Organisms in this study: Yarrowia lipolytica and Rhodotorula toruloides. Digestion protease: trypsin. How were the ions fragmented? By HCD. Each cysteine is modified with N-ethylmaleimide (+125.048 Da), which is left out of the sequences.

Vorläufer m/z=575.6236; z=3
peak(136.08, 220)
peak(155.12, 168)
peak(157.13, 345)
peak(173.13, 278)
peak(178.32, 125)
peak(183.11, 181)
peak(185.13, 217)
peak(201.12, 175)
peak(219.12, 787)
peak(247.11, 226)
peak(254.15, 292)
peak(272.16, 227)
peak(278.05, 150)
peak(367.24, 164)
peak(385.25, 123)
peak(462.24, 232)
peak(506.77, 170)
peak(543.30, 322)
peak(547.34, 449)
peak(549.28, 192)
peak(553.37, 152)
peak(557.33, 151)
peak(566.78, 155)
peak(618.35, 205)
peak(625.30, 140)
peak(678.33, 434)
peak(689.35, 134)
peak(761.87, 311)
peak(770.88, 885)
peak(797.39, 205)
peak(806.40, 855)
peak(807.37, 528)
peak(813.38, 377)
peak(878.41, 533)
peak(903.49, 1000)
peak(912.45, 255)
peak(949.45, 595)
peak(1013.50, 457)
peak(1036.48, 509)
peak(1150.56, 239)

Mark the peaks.
y(5) at 625.30, y(7) at 813.38, y(8) at 912.45, y(9) at 1013.50, y(10) at 1150.56, y(12)²⁺ at 689.35, y(13)²⁺ at 770.88, y(14)²⁺ at 806.40, b(2) at 185.13, b(4) at 462.24, y(10)-H2O²⁺ at 566.78, y(13)-H2O²⁺ at 761.87, y(14)-H2O²⁺ at 797.39, a(2) at 157.13, imm Y at 136.08

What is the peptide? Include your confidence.
IAYNLHTVSTYEGTR [99%]

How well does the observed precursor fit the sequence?
The error is -2.3 ppm, given a calculated m/z of 575.6249.

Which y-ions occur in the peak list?
y5, y7, y8, y9, y10, y12, y13 and y14.

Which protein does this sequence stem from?
Glutaryl-CoA dehydrogenase (Rt10032_c04g2088, A0A511KCH1, Rhodotorula toruloides), residues 400 to 414; it is shared, with other genes numbering 2.